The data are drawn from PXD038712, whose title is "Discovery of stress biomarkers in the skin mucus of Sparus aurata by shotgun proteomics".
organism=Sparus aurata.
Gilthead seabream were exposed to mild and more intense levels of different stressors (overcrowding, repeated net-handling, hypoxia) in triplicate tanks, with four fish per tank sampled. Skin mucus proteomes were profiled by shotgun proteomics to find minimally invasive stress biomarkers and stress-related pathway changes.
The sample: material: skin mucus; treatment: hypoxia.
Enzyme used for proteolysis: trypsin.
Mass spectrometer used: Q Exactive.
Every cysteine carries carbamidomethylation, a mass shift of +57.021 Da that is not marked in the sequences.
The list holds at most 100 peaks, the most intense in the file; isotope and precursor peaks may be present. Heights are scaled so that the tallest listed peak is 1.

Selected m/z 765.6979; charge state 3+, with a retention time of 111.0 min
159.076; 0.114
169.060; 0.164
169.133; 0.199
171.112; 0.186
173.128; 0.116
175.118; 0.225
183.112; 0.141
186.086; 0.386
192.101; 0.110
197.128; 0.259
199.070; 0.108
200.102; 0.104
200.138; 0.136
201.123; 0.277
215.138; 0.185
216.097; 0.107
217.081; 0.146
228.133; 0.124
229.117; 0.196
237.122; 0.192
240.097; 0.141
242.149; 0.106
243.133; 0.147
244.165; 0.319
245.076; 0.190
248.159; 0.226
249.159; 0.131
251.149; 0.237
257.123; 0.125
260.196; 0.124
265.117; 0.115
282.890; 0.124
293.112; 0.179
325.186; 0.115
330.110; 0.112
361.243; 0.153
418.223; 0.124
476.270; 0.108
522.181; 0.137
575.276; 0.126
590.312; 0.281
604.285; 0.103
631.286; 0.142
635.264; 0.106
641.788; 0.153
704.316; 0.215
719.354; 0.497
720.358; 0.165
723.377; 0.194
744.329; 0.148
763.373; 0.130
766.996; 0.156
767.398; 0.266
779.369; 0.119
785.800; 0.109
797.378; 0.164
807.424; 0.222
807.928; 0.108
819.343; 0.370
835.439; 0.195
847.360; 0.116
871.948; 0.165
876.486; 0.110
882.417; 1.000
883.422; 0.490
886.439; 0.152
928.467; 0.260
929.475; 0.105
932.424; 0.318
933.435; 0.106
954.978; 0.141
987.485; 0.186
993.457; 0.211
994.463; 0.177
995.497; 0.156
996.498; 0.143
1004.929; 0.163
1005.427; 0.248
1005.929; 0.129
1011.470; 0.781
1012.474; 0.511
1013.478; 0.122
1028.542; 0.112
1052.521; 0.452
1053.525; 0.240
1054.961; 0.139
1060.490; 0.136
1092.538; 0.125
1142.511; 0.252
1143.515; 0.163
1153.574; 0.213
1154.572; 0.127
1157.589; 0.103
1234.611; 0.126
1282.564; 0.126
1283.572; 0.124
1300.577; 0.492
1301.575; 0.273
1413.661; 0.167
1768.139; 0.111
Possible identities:
* EDAPRVEVDMTGLYENDLTK, high, 99%
Formula: C97H155N25O37S
Calculated mass: 2294.0736 Da
Backbone bonds with an ion: 12 of 19
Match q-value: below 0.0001
Protein match: Plastin-3 (LOC115568982, A0A671WPF7)
Residues the ladder does not order: E1-D2, A3-E7, V8-D9, T19-K20
Peak identities: 248.159 -> y2+ | 361.243 -> y3+ | 476.270 -> y4+ | 590.312 -> y5+ | 719.354 -> y6+ | 882.417 -> y7+ | 995.497 -> y8+ | 1052.521 -> y9+ | 1153.574 -> y10+ | 245.076 -> b2+ | 797.378 -> b7+ | 1011.470 -> b9+ | 1142.511 -> b10+ | 1300.577 -> b12+ | 1413.661 -> b13+ | 779.369 -> b7-H2O+ | 993.457 -> b9-H2O+ | 1282.564 -> b12-H2O+ | 641.788 -> b12-H2O++ | 217.081 -> a2+ | 522.181 -> int(YEND) | 720.358 -> y6+ isotope | 883.422 -> y7+ isotope | 994.463 -> b9-H2O+ isotope | 996.498 -> y8+ isotope | 1012.474 -> b9+ isotope | 1013.478 -> b9+ 2nd isotope | 1053.525 -> y9+ isotope | 1143.515 -> b10+ isotope | 1154.572 -> y10+ isotope | 1283.572 -> b12-H2O+ isotope | 1301.575 -> b12+ isotope